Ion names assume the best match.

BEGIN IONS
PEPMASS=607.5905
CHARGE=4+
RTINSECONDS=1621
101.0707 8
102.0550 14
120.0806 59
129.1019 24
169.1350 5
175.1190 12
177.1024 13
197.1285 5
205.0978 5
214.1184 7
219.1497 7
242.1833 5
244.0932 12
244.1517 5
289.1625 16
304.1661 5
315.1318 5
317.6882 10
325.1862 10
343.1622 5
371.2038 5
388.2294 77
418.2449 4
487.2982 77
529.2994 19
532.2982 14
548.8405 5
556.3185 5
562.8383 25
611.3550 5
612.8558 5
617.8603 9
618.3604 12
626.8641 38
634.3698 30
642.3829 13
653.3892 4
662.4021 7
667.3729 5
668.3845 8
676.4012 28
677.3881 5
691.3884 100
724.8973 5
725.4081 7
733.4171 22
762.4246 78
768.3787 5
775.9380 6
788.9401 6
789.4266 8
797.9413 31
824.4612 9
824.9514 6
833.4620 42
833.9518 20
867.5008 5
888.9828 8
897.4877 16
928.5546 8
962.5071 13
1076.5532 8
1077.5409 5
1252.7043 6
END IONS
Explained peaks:
m/z 175.12: y1 +R
m/z 289.16: y2 +N
m/z 388.23: y3 +V
m/z 487.30: y4 +V
m/z 244.15: y4++
m/z 634.37: y5 +F
m/z 317.69: y5++
m/z 691.39: y6 +G
m/z 762.42: y7 +A
m/z 833.46: y8 +A
m/z 962.51: y9 +E
m/z 1076.55: y10 +N
m/z 242.18: b2 +KI
m/z 529.30: b5 +ATD
m/z 642.38: b6 +I
m/z 928.55: b9 +GKT
m/z 562.84: b11++ +PV
m/z 1252.70: b12 +Q
m/z 626.86: b12++
m/z 418.24: b12+++
m/z 676.40: b13++ +V
m/z 733.42: b14++ +N
m/z 797.94: b15++ +E
m/z 532.30: b15+++
m/z 897.49: b18++ +AAG
m/z 371.20: y3-NH3
m/z 617.86: b12-H2O++
m/z 618.36: b12-NH3++
m/z 724.90: b14-NH3++
m/z 788.94: b15-H2O++
m/z 789.43: b15-NH3++
m/z 824.46: b16-H2O++
m/z 824.95: b16-NH3++
m/z 888.98: b18-NH3++
m/z 169.14: int PV-CO
m/z 177.10: int GF-CO
m/z 197.13: int PV
m/z 205.10: int GF
m/z 214.12: int VN
m/z 244.09: int NE
m/z 304.17: int GFV
m/z 315.13: int NEA
m/z 325.19: int PVQ
m/z 343.16: int VNE
m/z 101.07: Q immonium
m/z 102.06: E immonium
m/z 120.08: F immonium
Rank 1: KIATDIGKTPVQVNEAAGFVVNR (99%)
Modified residues: none
Formula: C107H179N31O33
Precursor error: +1.9 ppm
Backbone bonds with an ion: 16 of 22
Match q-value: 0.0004
Protein: 3-hydroxybutyryl-CoA dehydrogenase (CPZ25_015205, A0A4P9CAI7)
Protein's organism: Eubacterium maltosivorans

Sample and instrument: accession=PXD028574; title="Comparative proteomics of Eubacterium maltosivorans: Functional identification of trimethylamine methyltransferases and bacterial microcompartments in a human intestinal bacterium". The sample was sourced from Eubacterium maltosivorans. Eubacterium maltosivorans, a human gut bacterium, was grown on different quaternary amines (carnitine, choline, betaine) and a further condition to identify proteins such as trimethylamine methyltransferases and bacterial microcompartment proteins involved in their degradation. Each condition was done in two biological replicates and analysed by shotgun proteomics. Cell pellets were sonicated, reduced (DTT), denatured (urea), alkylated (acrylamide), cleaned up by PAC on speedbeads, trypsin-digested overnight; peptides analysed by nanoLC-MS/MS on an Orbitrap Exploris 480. Experimental condition: material: cells; medium: basal medium with 2.5 g/L peptone and 2.5 g/L yeast extract; treatment: betaine; dose: 20 mM; time: late exponential phase. Proteins were digested with trypsin. Instrument: Orbitrap Exploris 480; fragmentation: HCD.